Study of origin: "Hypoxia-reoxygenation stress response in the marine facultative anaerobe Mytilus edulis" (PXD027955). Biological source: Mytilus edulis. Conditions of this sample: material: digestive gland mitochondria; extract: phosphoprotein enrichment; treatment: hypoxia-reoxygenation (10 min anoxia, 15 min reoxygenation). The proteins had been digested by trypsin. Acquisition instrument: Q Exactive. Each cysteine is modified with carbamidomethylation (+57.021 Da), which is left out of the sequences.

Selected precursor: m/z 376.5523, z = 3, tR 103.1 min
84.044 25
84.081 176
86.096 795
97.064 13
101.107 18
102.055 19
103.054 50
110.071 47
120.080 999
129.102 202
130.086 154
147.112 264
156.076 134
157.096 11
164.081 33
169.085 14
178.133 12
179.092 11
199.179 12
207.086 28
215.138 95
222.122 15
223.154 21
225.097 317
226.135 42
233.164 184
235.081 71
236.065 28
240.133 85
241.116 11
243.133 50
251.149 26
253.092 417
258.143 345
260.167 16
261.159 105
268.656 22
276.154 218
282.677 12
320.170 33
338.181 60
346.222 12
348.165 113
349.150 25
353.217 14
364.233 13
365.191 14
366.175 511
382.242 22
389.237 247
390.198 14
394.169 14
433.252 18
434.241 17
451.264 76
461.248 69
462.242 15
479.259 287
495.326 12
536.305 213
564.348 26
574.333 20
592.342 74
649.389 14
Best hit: N[+0.9840]HILLFLEK
Conf.: confident, 99%
Other contenders: none
PTMs: deamidation on N1; Elemental formula: C54H86N12O14; Explained intensity: 92%; Cleavages seen: 7 of 8; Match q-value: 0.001; From protein: Protein disulfide-isomerase (MEDL_49254, A0A8S3TYR7); Position in protein: 251-259; Taxon: Mytilus edulis
Fragment ions: 120.080 (imm(F)); 86.096 (imm(L/I)); 366.175 (b3); 253.092 (b2); 258.143 (y2-H2O); 225.097 (a2); 479.259 (b4); 147.112 (y1); 389.237 (y3); 276.154 (y2); 536.305 (y4); 129.102 (y1-H2O); 233.164 (LF-CO internal); 84.081 (imm(K-NH3)); 130.086 (y1-NH3); 348.165 (b3-H2O); 261.159 (LF internal); 215.138 (LE-CO internal); 240.133 (b4++); 451.264 (a4); 592.342 (b5); 235.081 (b2-H2O); 461.248 (b4-H2O); 338.181 (a3); 243.133 (LE internal); 110.071 (imm(H)); 236.065 (b2-NH3); 251.149 (HI internal); 564.348 (a5); 84.044 (imm(E-H2O)); 349.150 (b3-NH3); 268.656 (y4++); 223.154 (HI-CO internal); 574.333 (b5-H2O); 102.055 (imm(E)); 101.107 (imm(K)); 390.198 (FLE internal); 649.389 (y5); 364.233 (HIL internal)